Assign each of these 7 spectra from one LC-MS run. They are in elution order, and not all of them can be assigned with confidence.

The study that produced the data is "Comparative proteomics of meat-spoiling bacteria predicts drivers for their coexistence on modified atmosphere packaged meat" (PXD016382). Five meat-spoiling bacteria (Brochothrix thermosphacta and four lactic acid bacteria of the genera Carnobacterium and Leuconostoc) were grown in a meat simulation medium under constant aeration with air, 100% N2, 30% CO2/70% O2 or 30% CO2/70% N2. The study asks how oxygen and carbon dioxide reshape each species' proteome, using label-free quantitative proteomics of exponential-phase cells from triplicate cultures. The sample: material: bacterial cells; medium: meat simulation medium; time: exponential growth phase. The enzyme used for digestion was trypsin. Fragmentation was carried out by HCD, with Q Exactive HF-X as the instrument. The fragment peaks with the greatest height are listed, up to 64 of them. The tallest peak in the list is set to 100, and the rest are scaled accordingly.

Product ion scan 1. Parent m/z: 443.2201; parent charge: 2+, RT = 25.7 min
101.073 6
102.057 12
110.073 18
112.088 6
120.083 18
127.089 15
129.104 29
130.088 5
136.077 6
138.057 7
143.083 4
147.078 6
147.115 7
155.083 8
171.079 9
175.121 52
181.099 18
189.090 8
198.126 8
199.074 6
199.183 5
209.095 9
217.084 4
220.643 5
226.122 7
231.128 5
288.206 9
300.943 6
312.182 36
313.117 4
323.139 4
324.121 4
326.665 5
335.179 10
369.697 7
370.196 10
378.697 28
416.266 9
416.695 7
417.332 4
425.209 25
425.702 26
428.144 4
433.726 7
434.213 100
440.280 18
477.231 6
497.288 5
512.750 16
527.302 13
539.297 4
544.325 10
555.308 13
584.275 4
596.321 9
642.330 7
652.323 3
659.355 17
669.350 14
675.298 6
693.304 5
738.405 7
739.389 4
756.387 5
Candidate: ESNDKHR
How sure: 99%
Labelled peaks:
* 102.06 = a1
* 110.07 = imm. H
* 112.09 = imm. R-NH3
* 175.12 = y1
* 189.09 = a2
* 199.07 = b2-H2O
* 217.08 = b2
* 312.18 = y2
* 313.12 = b3-H2O
* 326.67 = y5-NH3++
* 335.18 = y5++
* 378.70 = y6++
* 428.14 = b4-H2O
* 434.21 = prec-H2O++
* 440.28 = y3
* 555.31 = y4
* 652.32 = y5-NH3
* 669.35 = y5
* 693.30 = b6-H2O
* 756.39 = y6

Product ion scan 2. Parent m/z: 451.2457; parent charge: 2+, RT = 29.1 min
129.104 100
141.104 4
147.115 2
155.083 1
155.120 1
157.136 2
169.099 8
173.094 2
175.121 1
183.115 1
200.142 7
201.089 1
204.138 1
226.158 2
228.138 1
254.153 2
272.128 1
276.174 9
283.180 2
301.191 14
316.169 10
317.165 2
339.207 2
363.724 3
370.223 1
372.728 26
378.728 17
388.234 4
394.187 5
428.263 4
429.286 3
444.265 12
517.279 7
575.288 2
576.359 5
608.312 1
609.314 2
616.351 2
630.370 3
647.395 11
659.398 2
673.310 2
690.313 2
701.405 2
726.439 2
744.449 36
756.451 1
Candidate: EAAIEAAAR
How sure: 70%
Labelled peaks:
* 173.09 = a2
* 175.12 = y1
* 201.09 = b2
* 272.13 = b3
* 370.22 = y4-H2O
* 388.23 = y4
* 517.28 = y5
* 630.37 = y6
* 701.41 = y7

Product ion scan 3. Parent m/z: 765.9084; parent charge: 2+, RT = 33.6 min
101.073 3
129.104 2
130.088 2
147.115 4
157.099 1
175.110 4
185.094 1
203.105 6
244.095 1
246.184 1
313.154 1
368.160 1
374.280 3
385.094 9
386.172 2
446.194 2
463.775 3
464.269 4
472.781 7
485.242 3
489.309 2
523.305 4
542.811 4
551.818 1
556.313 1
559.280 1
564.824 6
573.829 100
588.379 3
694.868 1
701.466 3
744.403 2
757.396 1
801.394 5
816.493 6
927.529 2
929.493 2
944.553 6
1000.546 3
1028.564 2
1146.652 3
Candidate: [+43.0058]-VSSSVVKPNNEATR
How sure: 40%
Labelled peaks:
* 386.17 = b4-H2O
* 485.24 = b5-H2O
* 694.87 = y13++
* 757.40 = prec-NH3++
* 801.39 = y7
* 929.49 = y8
* 1028.56 = y9

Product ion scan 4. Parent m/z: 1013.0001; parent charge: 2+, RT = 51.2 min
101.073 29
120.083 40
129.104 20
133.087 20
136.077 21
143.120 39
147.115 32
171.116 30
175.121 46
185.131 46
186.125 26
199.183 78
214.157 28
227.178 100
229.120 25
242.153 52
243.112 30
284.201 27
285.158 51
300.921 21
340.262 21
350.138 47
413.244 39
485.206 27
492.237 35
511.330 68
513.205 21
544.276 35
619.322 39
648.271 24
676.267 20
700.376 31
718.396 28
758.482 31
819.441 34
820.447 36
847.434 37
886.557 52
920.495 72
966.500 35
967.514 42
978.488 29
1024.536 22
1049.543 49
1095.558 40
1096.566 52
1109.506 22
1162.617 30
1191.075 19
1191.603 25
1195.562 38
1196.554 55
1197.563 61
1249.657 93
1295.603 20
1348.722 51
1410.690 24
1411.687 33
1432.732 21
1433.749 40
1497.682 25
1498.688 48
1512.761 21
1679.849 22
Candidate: FSDYYVSIEPEKLYDR as its M+1 isotope
How sure: 99%
Labelled peaks:
* 120.08 = imm. F
* 136.08 = imm. Y
* 175.12 = y1
* 350.14 = b3
* 485.21 = a4
* 513.21 = b4
* 648.27 = a5
* 676.27 = b5
* 920.50 = y7
* 1049.54 = y8
* 1162.62 = y9
* 1249.66 = y10
* 1348.72 = y11

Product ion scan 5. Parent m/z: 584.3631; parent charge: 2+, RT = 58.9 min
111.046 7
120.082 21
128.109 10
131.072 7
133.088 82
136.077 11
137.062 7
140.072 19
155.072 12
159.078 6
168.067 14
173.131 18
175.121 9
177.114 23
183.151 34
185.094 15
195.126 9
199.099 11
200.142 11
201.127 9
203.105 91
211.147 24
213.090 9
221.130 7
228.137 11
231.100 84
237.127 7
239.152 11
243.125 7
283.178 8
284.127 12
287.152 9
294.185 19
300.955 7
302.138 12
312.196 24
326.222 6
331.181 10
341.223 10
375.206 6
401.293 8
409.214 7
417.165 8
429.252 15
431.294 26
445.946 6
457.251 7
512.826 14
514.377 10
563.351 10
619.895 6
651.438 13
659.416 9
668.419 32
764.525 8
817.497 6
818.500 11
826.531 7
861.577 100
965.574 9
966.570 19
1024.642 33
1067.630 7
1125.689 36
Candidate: not identified

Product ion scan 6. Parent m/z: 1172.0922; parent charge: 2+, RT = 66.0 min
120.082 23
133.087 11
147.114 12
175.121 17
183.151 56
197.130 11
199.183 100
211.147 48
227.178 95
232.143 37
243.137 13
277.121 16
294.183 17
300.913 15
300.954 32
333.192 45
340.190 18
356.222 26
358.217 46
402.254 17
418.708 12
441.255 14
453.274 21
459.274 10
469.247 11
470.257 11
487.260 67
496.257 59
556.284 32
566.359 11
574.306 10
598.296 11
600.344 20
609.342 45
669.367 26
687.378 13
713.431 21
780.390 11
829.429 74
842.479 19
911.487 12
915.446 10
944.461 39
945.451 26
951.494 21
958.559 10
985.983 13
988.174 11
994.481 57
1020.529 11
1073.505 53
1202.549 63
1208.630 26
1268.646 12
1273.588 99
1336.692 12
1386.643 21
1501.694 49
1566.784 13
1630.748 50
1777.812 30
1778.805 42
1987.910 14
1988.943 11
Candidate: IIEPLFES[+27.9949]IAEEDGYLYTGR
How sure: 85%
Labelled peaks:
* 120.08 = imm. F
* 175.12 = y1
* 183.15 = PL-CO internal
* 199.18 = a2
* 211.15 = PL internal
* 227.18 = b2
* 232.14 = y2
* 243.14 = IE internal
* 277.12 = FE internal
* 333.19 = y3
* 340.19 = IEP internal
* 356.22 = b3
* 358.22 = PLF internal
* 453.27 = b4
* 487.26 = EPLF internal
* 496.26 = y4
* 566.36 = b5
* 609.34 = y5
* 713.43 = b6
* 829.43 = y7
* 842.48 = b7
* 944.46 = y8
* 994.48 = y17++
* 1073.51 = y9
* 1202.55 = y10
* 1273.59 = y11
* 1501.69 = y13
* 1630.75 = y14
* 1777.81 = y15
* 1778.81 = y15 isotope

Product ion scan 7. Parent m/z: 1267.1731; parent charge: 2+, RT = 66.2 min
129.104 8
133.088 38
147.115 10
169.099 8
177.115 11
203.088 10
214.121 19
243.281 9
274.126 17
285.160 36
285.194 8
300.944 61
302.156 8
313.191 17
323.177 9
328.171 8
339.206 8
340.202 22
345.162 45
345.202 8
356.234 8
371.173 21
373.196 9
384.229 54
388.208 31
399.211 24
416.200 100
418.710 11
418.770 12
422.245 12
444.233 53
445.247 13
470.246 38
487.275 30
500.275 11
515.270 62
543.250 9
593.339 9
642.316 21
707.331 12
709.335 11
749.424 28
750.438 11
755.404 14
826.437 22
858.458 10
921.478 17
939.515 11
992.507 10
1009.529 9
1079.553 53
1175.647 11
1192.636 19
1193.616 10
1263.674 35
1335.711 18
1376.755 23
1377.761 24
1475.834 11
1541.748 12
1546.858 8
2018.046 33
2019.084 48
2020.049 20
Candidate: MAAAAVPASDTAVIAISAGDGVADLFK as its M+1 isotope
How sure: 99%
Labelled peaks:
* 129.10 = y1-H2O
* 147.12 = y1
* 203.09 = b2
* 214.12 = AAA internal
* 274.13 = b3
* 285.16 = AAAA internal
* 313.19 = AAAV internal
* 339.21 = AAVP internal
* 345.16 = b4
* 388.21 = a5
* 416.20 = b5
* 487.28 = a6
* 515.27 = b6
* 543.25 = PASDTA internal
* 593.34 = y5
* 749.42 = y7
* 921.48 = y9
* 992.51 = y10
* 1009.53 = y21++
* 1079.55 = y11
* 1192.64 = y12
* 1263.67 = y13
* 1376.76 = y14
* 1377.76 = y14 isotope
* 1475.83 = y15
* 1546.86 = y16
* 2018.05 = y21